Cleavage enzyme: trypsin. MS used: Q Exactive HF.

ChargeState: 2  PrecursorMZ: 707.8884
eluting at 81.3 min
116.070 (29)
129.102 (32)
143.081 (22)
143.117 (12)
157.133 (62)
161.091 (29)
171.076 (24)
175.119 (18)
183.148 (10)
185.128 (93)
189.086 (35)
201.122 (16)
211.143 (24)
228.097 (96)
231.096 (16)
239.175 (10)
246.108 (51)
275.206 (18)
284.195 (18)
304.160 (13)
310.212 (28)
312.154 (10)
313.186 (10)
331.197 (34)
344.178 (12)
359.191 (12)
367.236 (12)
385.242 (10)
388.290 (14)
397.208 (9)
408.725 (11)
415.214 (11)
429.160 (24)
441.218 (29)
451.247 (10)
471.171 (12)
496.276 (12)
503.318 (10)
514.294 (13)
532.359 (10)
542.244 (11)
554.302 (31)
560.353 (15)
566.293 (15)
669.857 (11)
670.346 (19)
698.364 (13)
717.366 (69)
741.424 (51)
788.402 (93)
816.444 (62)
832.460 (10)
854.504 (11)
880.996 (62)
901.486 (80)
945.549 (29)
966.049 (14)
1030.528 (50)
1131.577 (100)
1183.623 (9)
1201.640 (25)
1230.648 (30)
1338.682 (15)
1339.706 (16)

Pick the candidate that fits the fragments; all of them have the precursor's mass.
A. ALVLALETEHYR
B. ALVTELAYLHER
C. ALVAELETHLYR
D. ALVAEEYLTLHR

Choose B, ALVTELAYLHER. Ion types: b and y; matched: 6 for A, 15 for B, 6 for C and 6 for D.

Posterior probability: 0.99
Fragment ions: 157.133 = a2, 175.119 = y1, 185.128 = b2, 201.122 = int(VT), 231.096 = int(TE), 284.195 = b3, 304.160 = y2, 344.178 = int(TEL), 367.236 = b4-H2O, 385.242 = b4, 415.214 = int(TELA), 441.218 = y3, 451.247 = y7++, 496.276 = b5-H2O, 554.302 = y4, 566.293 = y9++, 717.366 = y5, 788.402 = y6, 901.486 = y7, 1030.528 = y8, 1131.577 = y9, 1230.648 = y10
Apparently also in the isolation window: STGLPLVLHGGTGIPTDDIKK, 3+, precursor 707.06. Ions: 189.086 = b2, 246.108 = b3, 275.206 = y2, 359.191 = b4, 388.290 = y3, 503.318 = y4, 816.444 = y7, 1201.640 = y12